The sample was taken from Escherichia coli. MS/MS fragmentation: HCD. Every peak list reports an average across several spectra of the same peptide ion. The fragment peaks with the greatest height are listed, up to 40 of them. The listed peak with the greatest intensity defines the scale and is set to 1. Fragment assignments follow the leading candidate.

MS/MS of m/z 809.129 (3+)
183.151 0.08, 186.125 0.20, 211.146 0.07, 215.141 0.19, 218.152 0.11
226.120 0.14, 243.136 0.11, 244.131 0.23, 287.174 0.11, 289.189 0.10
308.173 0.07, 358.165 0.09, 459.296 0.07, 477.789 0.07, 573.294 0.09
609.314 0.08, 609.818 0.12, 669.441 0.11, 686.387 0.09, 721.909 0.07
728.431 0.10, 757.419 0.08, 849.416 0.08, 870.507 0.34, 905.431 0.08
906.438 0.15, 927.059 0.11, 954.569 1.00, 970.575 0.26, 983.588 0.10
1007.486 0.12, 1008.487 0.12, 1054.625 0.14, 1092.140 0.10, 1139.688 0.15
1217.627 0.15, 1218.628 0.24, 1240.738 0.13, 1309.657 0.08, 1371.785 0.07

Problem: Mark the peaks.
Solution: 218.152 is y2, 289.189 is y3, 459.296 is y5, 669.441 is y7, 954.569 is y10, 477.789 is y10^2, 1139.688 is y12, 1240.738 is y13, 1371.785 is y14, 721.909 is y15^2, 927.059 is y19^2, 970.575 is y20^2, 1092.140 is y22^2, 728.431 is y22^3, 243.136 is b2, 358.165 is b3, 573.294 is b5, 686.387 is b6, 757.419 is b7, 870.507 is b8, 983.588 is b9, 1054.625 is b10, 215.141 is a2, 183.151 is internal PL-CO, 186.125 is internal GK, 211.146 is internal PL, 244.131 is internal DK, 287.174 is internal TGK

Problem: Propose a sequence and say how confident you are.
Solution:
1. LEDKSIALLAMTGKPTSPLGLAAK 99%